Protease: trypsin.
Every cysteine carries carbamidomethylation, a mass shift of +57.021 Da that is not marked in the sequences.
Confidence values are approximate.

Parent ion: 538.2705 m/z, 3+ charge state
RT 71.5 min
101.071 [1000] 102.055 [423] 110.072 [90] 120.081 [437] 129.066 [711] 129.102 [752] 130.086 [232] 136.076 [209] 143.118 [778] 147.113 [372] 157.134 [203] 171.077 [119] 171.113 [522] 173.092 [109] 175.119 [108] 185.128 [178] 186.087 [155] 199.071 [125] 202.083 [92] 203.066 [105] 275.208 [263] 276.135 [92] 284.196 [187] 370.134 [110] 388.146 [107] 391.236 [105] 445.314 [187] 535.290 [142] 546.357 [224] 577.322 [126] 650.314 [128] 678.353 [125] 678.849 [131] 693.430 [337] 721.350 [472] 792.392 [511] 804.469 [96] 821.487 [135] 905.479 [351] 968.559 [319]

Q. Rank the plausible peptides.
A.
1. GAESDGQFQFTGIKK: firm

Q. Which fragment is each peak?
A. y1 (147.113) | y2 (275.208) | y4 (445.314) | y5 (546.357) | y6 (693.430) | y7 (821.487) | y8 (968.559) | y10(2+) (577.322) | y12(2+) (678.353) | b2 (129.066) | y1-H2O (129.102) | y1-NH3 (130.086) | y7-NH3 (804.469) | a2 (101.071) | internal-GI-CO (143.118) | internal-GI (171.113) | internal-GQ (186.087) | internal-SD (203.066) | internal-QF (276.135) | internal-SDGQ (388.146) | immonium E (102.055) | immonium F (120.081) | y12(2+) M+1 (678.849)

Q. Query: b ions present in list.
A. b2.

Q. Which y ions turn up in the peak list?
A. y1, y2, y4, y5, y6, y7, y8, y10 and y12.